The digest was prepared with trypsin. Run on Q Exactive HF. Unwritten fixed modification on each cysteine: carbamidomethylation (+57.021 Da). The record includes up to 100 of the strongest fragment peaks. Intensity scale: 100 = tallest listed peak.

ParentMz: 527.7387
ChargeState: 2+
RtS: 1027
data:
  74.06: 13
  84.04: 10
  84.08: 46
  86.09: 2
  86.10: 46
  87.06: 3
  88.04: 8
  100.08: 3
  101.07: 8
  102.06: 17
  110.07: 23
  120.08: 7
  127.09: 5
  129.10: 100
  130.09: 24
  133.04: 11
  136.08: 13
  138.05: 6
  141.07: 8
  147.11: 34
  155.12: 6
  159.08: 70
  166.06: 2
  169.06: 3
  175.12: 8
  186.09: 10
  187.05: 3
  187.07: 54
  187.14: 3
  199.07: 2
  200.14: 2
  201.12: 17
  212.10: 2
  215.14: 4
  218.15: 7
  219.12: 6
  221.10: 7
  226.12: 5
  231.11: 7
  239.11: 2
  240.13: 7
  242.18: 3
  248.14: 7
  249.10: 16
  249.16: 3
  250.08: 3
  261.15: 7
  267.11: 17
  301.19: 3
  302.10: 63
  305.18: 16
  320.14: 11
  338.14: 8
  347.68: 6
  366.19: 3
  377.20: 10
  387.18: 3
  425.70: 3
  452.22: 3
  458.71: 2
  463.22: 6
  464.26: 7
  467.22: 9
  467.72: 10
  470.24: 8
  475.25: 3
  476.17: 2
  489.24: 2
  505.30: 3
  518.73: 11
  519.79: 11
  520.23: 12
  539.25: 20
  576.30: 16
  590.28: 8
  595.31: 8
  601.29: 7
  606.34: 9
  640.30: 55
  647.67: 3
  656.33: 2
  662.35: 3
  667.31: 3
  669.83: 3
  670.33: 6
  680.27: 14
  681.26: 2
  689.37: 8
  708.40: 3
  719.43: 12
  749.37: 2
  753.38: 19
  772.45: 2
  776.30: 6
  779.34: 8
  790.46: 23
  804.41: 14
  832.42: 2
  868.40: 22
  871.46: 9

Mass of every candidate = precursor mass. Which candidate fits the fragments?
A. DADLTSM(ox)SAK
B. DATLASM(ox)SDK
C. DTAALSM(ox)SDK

The peptide is DADLTSM(ox)SAK (A).

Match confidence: secure
Assignments:
74.06 → imm T
84.08 → imm K-NH3
86.10 → imm L/I
88.04 → a1
129.10 → y1-H2O
130.09 → y1-NH3
147.11 → y1
159.08 → a2
169.06 → b2-H2O
187.07 → b2
187.14 → internal-LT-CO
200.14 → y2-H2O
201.12 → y2-NH3
215.14 → internal-LT
218.15 → y2
302.10 → b3
305.18 → y3
425.70 → y8-H2O++
452.22 → y4
475.25 → y5-CH4SO
518.73 → p-H2O++
539.25 → y5
576.30 → y6-CH4SO
640.30 → y6
753.38 → y7
804.41 → y8-CH4SO
868.40 → y8